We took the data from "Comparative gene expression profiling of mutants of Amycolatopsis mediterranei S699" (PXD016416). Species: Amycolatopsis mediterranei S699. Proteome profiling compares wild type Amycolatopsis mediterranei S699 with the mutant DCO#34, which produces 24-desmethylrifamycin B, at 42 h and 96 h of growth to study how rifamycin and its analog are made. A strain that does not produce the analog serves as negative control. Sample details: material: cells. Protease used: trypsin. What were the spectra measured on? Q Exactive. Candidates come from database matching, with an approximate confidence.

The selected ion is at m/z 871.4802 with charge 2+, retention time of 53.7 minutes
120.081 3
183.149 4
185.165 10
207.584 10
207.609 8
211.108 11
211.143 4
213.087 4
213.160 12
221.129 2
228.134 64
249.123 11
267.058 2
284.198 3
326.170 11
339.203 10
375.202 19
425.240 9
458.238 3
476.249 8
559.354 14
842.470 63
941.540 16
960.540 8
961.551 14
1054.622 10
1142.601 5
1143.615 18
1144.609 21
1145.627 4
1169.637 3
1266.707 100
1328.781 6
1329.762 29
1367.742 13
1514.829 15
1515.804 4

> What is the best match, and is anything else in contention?
VQFTPDLVPADILGTR
Confidence: 0.99

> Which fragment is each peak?
120.081 immonium F, 185.165 internal LV-CO, 211.108 b2-NH3, 213.087 internal PD, 213.160 internal LV, 221.129 internal FT-CO, 228.134 b2, 249.123 internal FT, 284.198 internal ILG, 326.170 internal PDL, 375.202 b3, 425.240 internal PDLV, 458.238 b4-H2O, 476.249 b4, 559.354 y5, 842.470 y8, 941.540 y9, 1054.622 y10, 1266.707 y12, 1367.742 y13, 1514.829 y14

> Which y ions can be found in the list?
y5, y8, y9, y10, y12, y13 and y14.

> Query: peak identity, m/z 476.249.
m/z 476.249, ion b4, the first 4 residues (VQFT), charge 1+.

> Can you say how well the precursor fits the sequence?
The calculated m/z is 871.4778, so the error is +2.8 ppm.

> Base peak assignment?
m/z 1266.707 is due to y12, that is, the last 12 residues (PDLVPADILGTR), charge 1+.